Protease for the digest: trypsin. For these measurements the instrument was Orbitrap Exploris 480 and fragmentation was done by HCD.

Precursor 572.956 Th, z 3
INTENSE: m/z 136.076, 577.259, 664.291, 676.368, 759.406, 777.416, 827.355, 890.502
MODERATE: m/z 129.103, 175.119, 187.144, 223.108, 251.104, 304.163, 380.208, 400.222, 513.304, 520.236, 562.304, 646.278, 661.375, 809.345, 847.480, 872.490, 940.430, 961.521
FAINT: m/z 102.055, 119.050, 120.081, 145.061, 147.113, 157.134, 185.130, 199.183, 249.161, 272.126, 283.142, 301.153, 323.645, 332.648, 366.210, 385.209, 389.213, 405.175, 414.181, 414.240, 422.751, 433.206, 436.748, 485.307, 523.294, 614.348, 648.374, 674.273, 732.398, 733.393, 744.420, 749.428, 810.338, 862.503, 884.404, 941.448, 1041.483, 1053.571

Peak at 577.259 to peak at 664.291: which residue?
The distance between the peaks is 87.032, which fits the residue mass of serine (S), 87.032.

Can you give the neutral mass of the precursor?
1715.846 Da = 3 × (m/z − 1.00728).

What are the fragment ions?
175.119: y1 +R, 304.163: y2 +E, 433.206: y3 +E, 520.236: y4 +S, 577.259: y5 +G, 664.291: y6 +S, 332.648: y6++, 827.355: y7 +Y, 414.181: y7++, 940.430: y8 +I, 1041.483: y9 +T, 301.153: b3 +KGD, 400.222: b4 +V, 513.304: b5 +L, 676.368: b6 +Y, 777.416: b7 +T, 389.213: b7++, 890.502: b8 +I, 1053.571: b9 +Y, 646.278: y6-H2O, 323.645: y6-H2O++, 809.345: y7-H2O, 405.175: y7-H2O++, 283.142: b3-H2O, 759.406: b7-H2O, 380.208: b7-H2O++, 872.490: b8-H2O, 436.748: b8-H2O++, 485.307: a5, 648.374: a6, 862.503: a8, 145.061: int SG, 223.108: int YS-CO, 251.104: int YS, 272.126: int GDV, 385.209: int GDVL, 102.055: immonium E, 136.076: immonium Y

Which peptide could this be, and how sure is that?
KGDVLYTIYSGSEER (prob. 99%)

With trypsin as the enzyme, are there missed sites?
The missed-cleavage count is 1, with no cut after K1.

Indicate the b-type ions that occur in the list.
b3, b4, b5, b6, b7, b8 and b9.